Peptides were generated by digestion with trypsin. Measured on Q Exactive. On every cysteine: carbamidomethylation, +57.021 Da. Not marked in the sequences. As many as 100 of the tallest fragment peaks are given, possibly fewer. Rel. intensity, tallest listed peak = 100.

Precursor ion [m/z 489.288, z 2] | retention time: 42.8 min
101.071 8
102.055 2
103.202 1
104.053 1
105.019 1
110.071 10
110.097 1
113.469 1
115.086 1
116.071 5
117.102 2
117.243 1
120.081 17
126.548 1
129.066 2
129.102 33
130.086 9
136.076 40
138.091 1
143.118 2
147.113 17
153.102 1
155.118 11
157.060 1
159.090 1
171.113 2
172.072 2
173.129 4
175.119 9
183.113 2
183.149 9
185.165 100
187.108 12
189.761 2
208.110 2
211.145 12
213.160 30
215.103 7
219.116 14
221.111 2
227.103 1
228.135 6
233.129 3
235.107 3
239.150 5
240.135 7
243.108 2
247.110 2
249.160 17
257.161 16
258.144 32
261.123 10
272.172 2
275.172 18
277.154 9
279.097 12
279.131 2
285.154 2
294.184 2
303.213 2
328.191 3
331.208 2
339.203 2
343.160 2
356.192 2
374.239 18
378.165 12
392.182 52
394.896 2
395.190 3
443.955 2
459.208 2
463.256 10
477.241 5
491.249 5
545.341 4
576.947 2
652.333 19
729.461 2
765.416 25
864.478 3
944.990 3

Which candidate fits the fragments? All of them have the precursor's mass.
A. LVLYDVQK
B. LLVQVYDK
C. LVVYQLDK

LVLYDVQK, choice A. Matching the b and y ions to the spectrum gives 7 for A, 3 for B and 4 for C.

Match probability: 99%
Fragment assignments: 185.165 a2 | 392.182 LYD internal | 136.076 Y immonium | 129.102 y1-H2O | 258.144 y2-NH3 | 213.160 b2 | 765.416 y6 | 652.333 y5 | 374.239 y3 | 275.172 y2 | 249.160 LY-CO internal | 147.113 y1 | 257.161 y2-H2O | 187.108 DV-CO internal | 378.165 YDV internal | 279.097 YD internal | 277.154 LY internal | 130.086 y1-NH3 | 101.071 Q immonium | 215.103 DV internal | 228.135 VQ internal | 491.249 VLYD internal | 864.478 y7 | 343.160 DVQ internal